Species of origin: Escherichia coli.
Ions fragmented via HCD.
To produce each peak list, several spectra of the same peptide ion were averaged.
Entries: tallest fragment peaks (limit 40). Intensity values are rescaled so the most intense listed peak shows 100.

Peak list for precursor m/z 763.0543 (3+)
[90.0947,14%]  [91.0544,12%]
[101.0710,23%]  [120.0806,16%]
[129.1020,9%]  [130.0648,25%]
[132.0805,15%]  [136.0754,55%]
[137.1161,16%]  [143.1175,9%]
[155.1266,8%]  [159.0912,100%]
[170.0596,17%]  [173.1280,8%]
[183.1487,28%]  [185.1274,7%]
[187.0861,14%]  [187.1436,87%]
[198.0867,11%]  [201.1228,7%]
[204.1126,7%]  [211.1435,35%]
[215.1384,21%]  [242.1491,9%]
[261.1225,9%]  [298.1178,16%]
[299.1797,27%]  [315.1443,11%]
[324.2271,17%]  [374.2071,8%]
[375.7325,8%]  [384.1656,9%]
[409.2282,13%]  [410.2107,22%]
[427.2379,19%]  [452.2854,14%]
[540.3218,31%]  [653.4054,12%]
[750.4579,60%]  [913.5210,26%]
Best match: TLSDWDGVWQSVYPLLQSGK(+8.01)
Confidence: highly likely
Molecular formula: C99[13C]6H155N23[15N]2O32
Protein: Metal-binding protein ZinT (zinT, P76344)
Location: 54-73
Protein's organism: Escherichia coli
Peak assignments: imm Q (101.07), imm Y (136.08), y1-H2O (137.12), y1 (155.13), imm W (159.09), internal-LS-CO (173.13), internal-PL-CO (183.15), a2 (187.14), internal-LS (201.12), internal-PL (211.14), b2 (215.14), internal-LQ (242.15), internal-YP (261.12), y3 (299.18), internal-WQ (315.14), internal-PLL (324.23), internal-YPL (374.21), y7(2+) (375.73), y4-H2O (409.23), y4-NH3 (410.21), y4 (427.24), internal-PLLQ (452.29), y5 (540.32), y6 (653.41), y7 (750.46), y8 (913.52)